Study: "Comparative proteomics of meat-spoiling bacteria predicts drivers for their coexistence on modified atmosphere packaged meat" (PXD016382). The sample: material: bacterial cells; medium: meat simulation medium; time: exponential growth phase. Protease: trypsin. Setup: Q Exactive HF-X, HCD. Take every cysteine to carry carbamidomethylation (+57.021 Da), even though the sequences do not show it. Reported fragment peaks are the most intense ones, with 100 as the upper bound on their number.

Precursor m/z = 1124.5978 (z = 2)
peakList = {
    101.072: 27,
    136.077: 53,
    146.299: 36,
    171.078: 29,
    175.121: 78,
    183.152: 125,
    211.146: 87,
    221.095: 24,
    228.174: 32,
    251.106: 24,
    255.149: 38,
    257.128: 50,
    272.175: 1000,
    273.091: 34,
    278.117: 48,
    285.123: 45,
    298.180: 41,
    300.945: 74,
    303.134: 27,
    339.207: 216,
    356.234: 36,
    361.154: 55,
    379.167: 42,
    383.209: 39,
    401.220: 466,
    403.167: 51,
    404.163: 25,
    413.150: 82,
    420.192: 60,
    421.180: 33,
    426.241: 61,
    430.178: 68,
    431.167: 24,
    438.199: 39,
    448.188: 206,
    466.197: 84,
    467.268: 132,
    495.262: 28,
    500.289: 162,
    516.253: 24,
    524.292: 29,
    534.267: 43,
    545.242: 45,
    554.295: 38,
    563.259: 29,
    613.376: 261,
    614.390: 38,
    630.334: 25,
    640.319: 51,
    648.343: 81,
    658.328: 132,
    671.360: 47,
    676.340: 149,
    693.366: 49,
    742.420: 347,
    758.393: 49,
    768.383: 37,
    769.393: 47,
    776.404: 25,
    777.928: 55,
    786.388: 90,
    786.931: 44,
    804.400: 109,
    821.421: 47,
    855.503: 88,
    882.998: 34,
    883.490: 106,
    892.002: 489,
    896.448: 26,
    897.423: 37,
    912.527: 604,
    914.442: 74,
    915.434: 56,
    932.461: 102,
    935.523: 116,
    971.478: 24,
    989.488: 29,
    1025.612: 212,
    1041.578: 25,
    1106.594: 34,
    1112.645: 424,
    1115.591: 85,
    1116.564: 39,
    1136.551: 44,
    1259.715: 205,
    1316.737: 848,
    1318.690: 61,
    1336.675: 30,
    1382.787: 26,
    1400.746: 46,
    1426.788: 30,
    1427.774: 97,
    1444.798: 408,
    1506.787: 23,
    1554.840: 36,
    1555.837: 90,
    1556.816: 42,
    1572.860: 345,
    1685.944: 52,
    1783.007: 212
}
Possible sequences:
  YGGTSPIQQGFSLGIELVEPR (0.99)
Modifications: none | Formula: C101H158N26O32 | Matched intensity: 87% | Cleavages seen: 19 of 20 | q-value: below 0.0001 | Precursor neutral mass: 2247.181 Da | Order not fixed by the main ion series: Y1-G2
Ions assigned: 272.175 -> y2, 1316.737 -> y12, 912.527 -> y8, 892.002 -> y16++, 401.220 -> y3, 1112.645 -> y10, 1444.798 -> y13, 742.420 -> y6, 1572.860 -> y14, 613.376 -> y5, 339.207 -> internal-PIQ, 1783.007 -> y16, 1025.612 -> y9, 448.188 -> b5-H2O, 1259.715 -> y11, 500.289 -> y4, 676.340 -> b7, 467.268 -> internal-PIQQ, 658.328 -> b7-H2O, 183.152 -> internal-PI-CO, 935.523 -> y17++, 804.400 -> b8, 883.490 -> y16-NH3++, 932.461 -> b9, 1427.774 -> y13-NH3, 786.388 -> b8-H2O, 1555.837 -> y14-NH3, 855.503 -> y7, 211.146 -> internal-PI, 1115.591 -> parent-H2O++, 466.197 -> b5, 648.343 -> a7, 175.121 -> y1, 914.442 -> b9-H2O, 426.241 -> internal-SPIQ, 420.192 -> internal-QGFS, 915.434 -> b9-NH3, 777.928 -> y14-H2O++, 361.154 -> b4-H2O, 136.077 -> Y immonium, 1685.944 -> y15, 257.128 -> internal-QQ, 278.117 -> b3, 671.360 -> internal-PIQQGF, 545.242 -> b6-H2O, 1136.551 -> b11, 786.931 -> y14++, 379.167 -> b4, 298.180 -> internal-SPI, 383.209 -> y3-H2O, 255.149 -> y2-NH3, 1554.840 -> y14-H2O, 882.998 -> y16-H2O++, 1426.788 -> y13-H2O, 1336.675 -> b13, 989.488 -> b10, 563.259 -> b6, 524.292 -> internal-PIQQG, 101.072 -> Q immonium, 303.134 -> internal-GGTS, 776.404 -> a8, 971.478 -> b10-H2O, 221.095 -> b2, 1506.787 -> b15